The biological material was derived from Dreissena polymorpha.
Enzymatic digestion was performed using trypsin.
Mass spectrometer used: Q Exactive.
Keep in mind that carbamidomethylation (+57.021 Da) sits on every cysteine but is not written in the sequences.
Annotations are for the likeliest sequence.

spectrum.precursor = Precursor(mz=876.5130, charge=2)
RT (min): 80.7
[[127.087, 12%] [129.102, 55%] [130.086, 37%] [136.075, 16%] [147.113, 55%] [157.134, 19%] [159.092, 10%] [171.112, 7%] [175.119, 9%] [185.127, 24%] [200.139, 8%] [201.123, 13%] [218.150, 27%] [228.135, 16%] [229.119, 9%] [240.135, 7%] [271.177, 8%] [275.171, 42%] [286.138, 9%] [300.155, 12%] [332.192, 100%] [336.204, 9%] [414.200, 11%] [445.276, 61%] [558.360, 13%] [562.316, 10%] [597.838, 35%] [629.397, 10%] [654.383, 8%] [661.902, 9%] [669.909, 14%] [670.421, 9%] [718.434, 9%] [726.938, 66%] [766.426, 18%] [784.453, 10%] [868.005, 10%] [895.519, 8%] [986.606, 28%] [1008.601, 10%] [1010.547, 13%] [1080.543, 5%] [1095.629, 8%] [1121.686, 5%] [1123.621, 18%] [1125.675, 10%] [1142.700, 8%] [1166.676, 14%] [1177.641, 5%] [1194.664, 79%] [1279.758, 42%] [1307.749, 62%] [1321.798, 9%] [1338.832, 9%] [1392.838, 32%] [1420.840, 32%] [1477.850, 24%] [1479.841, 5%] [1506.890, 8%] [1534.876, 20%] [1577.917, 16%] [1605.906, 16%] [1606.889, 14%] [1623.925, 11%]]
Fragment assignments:
129.10 → y1-H2O
130.09 → y1-NH3
147.11 → y1
157.13 → a2
171.11 → int. LG
185.13 → b2
200.14 → y2-H2O
201.12 → y2-NH3
218.15 → y2
228.14 → int. LGG
229.12 → int. LD
275.17 → y3
300.16 → b3
332.19 → y4
414.20 → b4
445.28 → y5
558.36 → y6
562.32 → b10^2
597.84 → b11^2
629.40 → y7
654.38 → b12^2
669.91 → y13^2
718.43 → y14-NH3^2
726.94 → y14^2
766.43 → b7
784.45 → y15^2
868.01 → prec-NH3^2
986.61 → y10
1010.55 → b9
1095.63 → a10
1123.62 → b10
1125.68 → y11-NH3
1142.70 → y11
1177.64 → b11-NH3
1194.66 → b11
1279.76 → a12
1307.75 → b12
1321.80 → y13-NH3
1338.83 → y13
1392.84 → a13
1420.84 → b13
1477.85 → b14
1534.88 → b15
1577.92 → a16
1605.91 → b16
Candidate: ALDNPVRPFLAILGGAK
Conf.: 0.99
Modified residues: none; Calculated monoisotopic mass: 1751.0094 Da; Precursor mass error: +1.2 ppm; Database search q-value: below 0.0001; Species: Dreissena polymorpha; Measured neutral mass: 1751.011 Da; Order taken from the database: A1-L2, P5-V6, P8-F9